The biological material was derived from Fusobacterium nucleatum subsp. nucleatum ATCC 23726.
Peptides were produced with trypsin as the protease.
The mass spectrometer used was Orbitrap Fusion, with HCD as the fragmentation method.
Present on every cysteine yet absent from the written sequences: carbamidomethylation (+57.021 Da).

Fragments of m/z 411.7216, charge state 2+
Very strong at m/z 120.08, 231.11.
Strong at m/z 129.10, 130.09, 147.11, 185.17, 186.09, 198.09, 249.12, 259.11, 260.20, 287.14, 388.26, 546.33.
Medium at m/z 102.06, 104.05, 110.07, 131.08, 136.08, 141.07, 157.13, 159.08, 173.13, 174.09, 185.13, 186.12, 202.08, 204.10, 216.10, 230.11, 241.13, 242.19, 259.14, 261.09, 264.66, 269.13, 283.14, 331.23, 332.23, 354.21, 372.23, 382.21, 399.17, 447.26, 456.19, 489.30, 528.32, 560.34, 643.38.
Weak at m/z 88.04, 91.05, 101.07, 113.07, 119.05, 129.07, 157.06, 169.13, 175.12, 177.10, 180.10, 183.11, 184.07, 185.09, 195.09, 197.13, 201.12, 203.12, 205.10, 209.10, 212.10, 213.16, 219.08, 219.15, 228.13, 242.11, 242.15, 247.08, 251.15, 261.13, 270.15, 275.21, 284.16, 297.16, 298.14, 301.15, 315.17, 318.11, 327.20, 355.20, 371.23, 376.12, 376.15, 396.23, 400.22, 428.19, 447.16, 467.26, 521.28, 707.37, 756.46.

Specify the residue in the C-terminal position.
Lysine, K.

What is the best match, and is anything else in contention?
{"EFGTGALK": "99%"}

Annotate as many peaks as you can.
a1 (102.06), imm. F (120.08), y1-H2O (129.10), y1-NH3 (130.09), y1 (147.11), int GTG-H2O (198.09), int TGA-H2O (212.10), int GTG (216.10), int TGA (230.11), int GAL (242.15), y2-H2O (242.19), a2 (249.12), b2-H2O (259.11), y2 (260.20), y6-H2O++ (264.66), int GTGA (287.14), y3 (331.23), y4-NH3 (371.23), y4 (388.26), y5 (489.30), y6-H2O (528.32), y6 (546.33)

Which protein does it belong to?
Valine--tRNA ligase (valS, Q8RHK3), residues 266 to 273.

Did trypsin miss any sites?
There are none.